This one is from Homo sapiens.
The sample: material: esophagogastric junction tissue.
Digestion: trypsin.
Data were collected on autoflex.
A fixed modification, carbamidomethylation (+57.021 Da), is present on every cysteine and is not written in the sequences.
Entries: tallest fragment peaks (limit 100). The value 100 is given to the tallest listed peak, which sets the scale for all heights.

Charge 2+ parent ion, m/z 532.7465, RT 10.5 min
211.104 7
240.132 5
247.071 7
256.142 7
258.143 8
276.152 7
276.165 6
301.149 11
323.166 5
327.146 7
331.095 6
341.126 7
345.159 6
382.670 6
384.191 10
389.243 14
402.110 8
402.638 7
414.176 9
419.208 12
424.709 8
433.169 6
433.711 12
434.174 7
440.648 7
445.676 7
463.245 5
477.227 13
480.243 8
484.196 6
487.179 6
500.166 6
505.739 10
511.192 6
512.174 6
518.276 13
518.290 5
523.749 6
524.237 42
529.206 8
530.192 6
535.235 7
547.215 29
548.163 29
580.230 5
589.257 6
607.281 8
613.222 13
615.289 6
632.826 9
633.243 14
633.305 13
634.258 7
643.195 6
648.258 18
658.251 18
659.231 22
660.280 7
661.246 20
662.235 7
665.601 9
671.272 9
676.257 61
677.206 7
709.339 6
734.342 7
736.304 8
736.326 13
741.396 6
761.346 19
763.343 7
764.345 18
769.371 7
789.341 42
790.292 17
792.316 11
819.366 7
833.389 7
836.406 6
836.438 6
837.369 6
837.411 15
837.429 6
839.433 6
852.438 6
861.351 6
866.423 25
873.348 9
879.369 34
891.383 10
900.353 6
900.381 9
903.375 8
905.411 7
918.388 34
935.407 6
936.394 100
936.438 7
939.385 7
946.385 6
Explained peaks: 936.39 y8, 676.26 b6, 789.34 b7, 524.24 precursor-17^2+, 918.39 b8, 879.37 y7, 547.22 b5, 659.23 b6-17, 761.35 a7, 764.35 y6, 658.25 b6-18, 648.26 a6, 633.31 y5, 518.28 y4, 301.15 b3, 414.18 b4-18, 258.14 y2-18, 529.21 b5-18, 276.15 y2, 247.07 int DM, 615.29 y5-18, 530.19 b5-17
Candidates, best first:
* KGDMDELEK [99%]
Formula: C43H73N11O18S
Calculated mass: 1063.4856 Da
Bond coverage: 8 of 8
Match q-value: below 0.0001
Protein's organism: Homo sapiens
Residues whose order the peaks leave open: none